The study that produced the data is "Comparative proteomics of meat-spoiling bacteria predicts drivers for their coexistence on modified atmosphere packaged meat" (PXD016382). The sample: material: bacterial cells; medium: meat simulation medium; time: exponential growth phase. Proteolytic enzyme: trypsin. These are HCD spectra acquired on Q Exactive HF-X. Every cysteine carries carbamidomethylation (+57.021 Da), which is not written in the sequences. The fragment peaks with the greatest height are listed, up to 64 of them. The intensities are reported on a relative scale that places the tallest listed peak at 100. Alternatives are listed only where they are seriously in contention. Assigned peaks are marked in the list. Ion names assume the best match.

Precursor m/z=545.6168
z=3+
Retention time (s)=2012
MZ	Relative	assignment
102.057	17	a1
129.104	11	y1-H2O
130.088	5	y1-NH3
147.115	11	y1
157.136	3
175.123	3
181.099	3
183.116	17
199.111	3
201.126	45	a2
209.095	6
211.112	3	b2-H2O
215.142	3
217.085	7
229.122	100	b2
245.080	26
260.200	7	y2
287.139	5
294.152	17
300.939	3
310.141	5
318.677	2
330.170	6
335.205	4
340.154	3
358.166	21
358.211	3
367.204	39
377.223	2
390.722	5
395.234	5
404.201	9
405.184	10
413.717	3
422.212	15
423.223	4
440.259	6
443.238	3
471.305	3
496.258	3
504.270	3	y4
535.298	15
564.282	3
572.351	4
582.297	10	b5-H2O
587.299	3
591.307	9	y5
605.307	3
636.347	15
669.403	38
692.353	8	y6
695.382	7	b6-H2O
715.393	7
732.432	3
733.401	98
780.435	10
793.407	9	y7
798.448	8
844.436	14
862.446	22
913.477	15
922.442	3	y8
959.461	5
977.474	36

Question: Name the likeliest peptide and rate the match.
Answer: EVNKEIETTSDEIK [confident]
Likely interfering peptide: IDEPTLQM[+15.9949]K [z=2] - 294.152 y2, 358.166 b3, 422.212 y3, 535.298 y4, 636.347 y5, 733.401 y6, 862.446 y7, 977.474 y8